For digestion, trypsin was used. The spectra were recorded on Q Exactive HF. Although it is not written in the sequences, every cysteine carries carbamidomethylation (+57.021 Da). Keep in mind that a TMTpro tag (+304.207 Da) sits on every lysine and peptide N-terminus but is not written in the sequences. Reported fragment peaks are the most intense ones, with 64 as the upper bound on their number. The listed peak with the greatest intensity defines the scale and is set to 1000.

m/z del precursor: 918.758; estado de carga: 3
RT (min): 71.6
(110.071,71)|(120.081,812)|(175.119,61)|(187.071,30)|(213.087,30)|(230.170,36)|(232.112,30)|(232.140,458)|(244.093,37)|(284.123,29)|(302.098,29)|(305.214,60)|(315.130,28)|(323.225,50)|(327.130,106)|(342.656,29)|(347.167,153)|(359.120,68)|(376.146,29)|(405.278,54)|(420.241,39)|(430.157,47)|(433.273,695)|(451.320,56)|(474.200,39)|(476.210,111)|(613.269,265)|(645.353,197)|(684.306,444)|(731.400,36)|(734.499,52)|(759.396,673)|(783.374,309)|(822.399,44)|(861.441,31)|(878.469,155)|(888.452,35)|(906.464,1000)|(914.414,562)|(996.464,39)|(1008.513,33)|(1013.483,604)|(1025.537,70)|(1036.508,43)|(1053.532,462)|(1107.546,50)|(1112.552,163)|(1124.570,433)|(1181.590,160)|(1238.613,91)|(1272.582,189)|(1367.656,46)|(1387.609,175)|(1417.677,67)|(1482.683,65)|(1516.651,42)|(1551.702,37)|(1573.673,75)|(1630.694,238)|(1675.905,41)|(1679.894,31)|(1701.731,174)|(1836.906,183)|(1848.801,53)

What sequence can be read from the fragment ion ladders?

Converting the precursor at m/z 918.758 (3+) to neutral mass gives 2753.252 Da.

y series | from C-terminus | start H2O + H+ (19.018):
y1 175.119: +156.101 = R
y2 232.140: +57.021 = G
y3 347.167: +115.027 = a gap consistent with D
y4 476.210: +129.043 = E
y5 613.269: +137.059 = H
y6 684.306: +71.037 = A
y7 783.374: +99.068 = V
y8 914.414: +131.040 = M
y9 1013.483: +99.069 = V
y10 1112.552: +99.069 = V
y11 1272.582: +160.030 = C(+57.02)
y12 1387.609: +115.027 = D
y13 1516.651: +129.042 = E
y14 1573.673: +57.022 = G
y15 1630.694: +57.021 = G
y16 1701.731: +71.037 = A
y17 1848.801: +147.070 = F
Last y ion to whole peptide (MH+): 905.46 = a gap that this step does not resolve

Beginning at a proton (1.007), read the b ions from the N-terminus:
b1 433.273: +432.266 = Q with the terminal +304.21
b3 645.353: +212.080 = maybe D + P; order not shown
b4 759.396: +114.043 = N
b5 906.464: +147.068 = F
b6 1053.532: +147.068 = F
b7 1124.570: +71.038 = A
b8 1181.590: +57.020 = G
b9 1238.613: +57.023 = G
b10 1367.656: +129.043 = E
b11 1482.683: +115.027 = D

Sequence with mass gaps: Q[212.080]NFFAGGEDCVVMVAHE[115.027]GR.

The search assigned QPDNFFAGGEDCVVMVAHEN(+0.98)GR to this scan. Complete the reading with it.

PD weighs 212.080, for the gap of 212.080.
N(+0.98) weighs 115.027, for the gap of 115.027.
Peptide mass: 2753.250 Da (calculated).

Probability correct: 99%
Labelled peaks: y1 (175.119), y2 (232.140), y3 (347.167), y4 (476.210), y5 (613.269), y6 (684.306), y6^2 (342.656), y7 (783.374), y8 (914.414), y9 (1013.483), y10 (1112.552), y11 (1272.582), y12 (1387.609), y13 (1516.651), y14 (1573.673), y15 (1630.694), y16 (1701.731), y17 (1848.801), b1 (433.273), b3 (645.353), b4 (759.396), b5 (906.464), b6 (1053.532), b7 (1124.570), b8 (1181.590), b9 (1238.613), b10 (1367.656), b11 (1482.683), y9-17 (996.464), b5-18 (888.452), b6-17 (1036.508), b7-17 (1107.546), a1 (405.278), a4 (731.400), a5 (878.469), a6 (1025.537), int(GE) (187.071), int(PD) (213.087), int(GGE) (244.093), int(GED) (302.098), int(AGGE) (315.130), int(PDN) (327.130), int(GGED) (359.120), int(PDNF) (474.200), imm(H) (110.071), imm(F) (120.081), cleaved tag (305.214)